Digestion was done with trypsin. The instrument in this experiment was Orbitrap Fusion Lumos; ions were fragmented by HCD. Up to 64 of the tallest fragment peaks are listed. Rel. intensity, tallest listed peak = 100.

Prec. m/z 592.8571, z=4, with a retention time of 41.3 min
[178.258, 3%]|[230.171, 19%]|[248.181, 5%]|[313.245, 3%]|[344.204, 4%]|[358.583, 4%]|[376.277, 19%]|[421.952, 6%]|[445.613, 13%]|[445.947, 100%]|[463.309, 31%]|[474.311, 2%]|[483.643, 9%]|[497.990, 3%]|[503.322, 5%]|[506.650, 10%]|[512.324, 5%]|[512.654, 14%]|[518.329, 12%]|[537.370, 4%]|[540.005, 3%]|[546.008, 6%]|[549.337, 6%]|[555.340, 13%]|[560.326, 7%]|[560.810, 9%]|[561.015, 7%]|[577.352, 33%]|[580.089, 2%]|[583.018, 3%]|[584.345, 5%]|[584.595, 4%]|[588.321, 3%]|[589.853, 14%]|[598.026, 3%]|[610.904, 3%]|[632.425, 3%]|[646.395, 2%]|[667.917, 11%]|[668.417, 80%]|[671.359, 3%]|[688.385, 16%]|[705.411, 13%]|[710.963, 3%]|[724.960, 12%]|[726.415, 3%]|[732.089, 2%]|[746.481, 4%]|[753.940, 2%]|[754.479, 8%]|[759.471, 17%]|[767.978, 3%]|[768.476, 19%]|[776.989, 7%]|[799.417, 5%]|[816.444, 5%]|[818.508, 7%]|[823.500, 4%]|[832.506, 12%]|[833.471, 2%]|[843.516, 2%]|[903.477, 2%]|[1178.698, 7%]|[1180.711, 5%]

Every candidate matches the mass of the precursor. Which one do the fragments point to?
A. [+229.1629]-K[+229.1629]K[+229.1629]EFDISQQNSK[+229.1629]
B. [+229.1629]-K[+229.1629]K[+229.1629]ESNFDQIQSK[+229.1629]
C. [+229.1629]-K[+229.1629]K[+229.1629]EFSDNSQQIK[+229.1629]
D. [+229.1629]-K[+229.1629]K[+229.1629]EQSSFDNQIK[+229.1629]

Best fit: A
The counts of b and y ions that match are 17 for A, 5 for B, 5 for C and 3 for D.

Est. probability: 99%
Assignments: [(230.171, "tag ion"), (344.204, "y4-H2O++"), (358.583, "b3+++"), (376.277, "y1+"), (445.947, "b5+++"), (463.309, "y2+"), (483.643, "b6+++"), (512.654, "b7+++"), (537.370, "b3++"), (555.340, "b8+++"), (560.326, "y3-NH3+"), (577.352, "y3+"), (598.026, "b9+++"), (610.904, "b4++"), (668.417, "b5++"), (688.385, "y4-NH3+"), (705.411, "y4+"), (724.960, "b6++"), (759.471, "b7-H2O++"), (768.476, "b7++"), (816.444, "y5-NH3+"), (823.500, "b8-H2O++"), (832.506, "b8++"), (833.471, "y5+"), (903.477, "y6-NH3+")]